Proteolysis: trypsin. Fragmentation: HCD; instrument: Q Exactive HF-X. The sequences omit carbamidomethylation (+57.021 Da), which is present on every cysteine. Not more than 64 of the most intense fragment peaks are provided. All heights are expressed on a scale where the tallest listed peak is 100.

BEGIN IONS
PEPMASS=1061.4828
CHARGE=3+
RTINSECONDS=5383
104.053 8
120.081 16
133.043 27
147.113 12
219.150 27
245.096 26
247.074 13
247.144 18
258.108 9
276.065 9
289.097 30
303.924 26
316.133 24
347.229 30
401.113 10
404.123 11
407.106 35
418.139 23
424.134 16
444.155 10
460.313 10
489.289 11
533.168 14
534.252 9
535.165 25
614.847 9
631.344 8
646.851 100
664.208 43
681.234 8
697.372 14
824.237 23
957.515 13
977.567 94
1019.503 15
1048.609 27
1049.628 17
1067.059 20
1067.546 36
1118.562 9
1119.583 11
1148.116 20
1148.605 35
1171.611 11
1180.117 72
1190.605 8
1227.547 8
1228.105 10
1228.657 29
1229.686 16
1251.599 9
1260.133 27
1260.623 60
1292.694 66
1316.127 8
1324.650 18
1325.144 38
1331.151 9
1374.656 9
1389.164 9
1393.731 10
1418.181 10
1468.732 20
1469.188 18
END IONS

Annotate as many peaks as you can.
104.05: imm M, 133.04: imm C(cam), 147.11: y1+, 245.10: PM(+15.99) internal, 247.07: b2+, 258.11: QE internal, 276.07: DC internal, 289.10: CQ internal, 316.13: PM(+15.99)A internal, 347.23: y3+, 404.12: DCQ internal, 407.11: b3+, 418.14: CQE internal, 444.16: CPEG internal, 460.31: y4+, 489.29: y9++, 533.17: DCQE internal, 535.17: b4+, 614.85: y12-CH4SO++, 631.34: PGSYLI internal, 646.85: y12++, 664.21: b5+, 697.37: y13++, 824.24: b6+, 977.57: y9+, 1048.61: y10+, 1067.06: y19++, 1180.12: y21++, 1251.60: y22-NH3++, 1260.13: y22++, 1292.69: y12+, 1316.13: y23-NH3++, 1324.65: y23++, 1325.14: y23++ M+1, 1393.73: y13+

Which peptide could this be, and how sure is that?
MDCQECPEGYRVTYTPM(+15.99)APGSYLISIK 0.99

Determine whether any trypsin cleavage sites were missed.
The peptide has 1, after R11.

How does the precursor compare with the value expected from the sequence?
That is an error of +1.2 ppm, since the calculated m/z is 1061.4816.

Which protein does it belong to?
Filamin-A (Flna, Q8BTM8), residues 2474 to 2500.

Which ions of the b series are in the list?
b2, b3, b4, b5 and b6.